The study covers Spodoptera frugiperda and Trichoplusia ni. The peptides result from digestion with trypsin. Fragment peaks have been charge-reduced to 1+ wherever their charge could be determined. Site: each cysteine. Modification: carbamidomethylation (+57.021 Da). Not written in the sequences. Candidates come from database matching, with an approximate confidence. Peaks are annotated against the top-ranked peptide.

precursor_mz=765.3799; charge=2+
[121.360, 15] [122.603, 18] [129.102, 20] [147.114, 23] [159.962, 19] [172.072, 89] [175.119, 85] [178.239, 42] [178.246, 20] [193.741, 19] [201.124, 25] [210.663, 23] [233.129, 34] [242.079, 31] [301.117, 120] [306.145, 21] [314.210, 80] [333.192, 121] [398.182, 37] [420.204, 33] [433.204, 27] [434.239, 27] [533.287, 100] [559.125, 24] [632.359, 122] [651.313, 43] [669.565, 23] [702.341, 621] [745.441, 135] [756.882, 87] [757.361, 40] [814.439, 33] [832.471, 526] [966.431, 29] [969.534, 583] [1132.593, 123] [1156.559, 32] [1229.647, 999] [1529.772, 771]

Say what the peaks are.
175.119 is y1, 420.204 is y3, 533.287 is y4, 632.359 is y5, 745.441 is y6, 832.471 is y7, 969.534 is y8, 1132.593 is y9, 1229.647 is y10, 172.072 is b2, 301.117 is b3, 201.124 is internal-SL, 398.182 is internal-PYH

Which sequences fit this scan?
{"NGEPYHSLVIMNR": 0.99}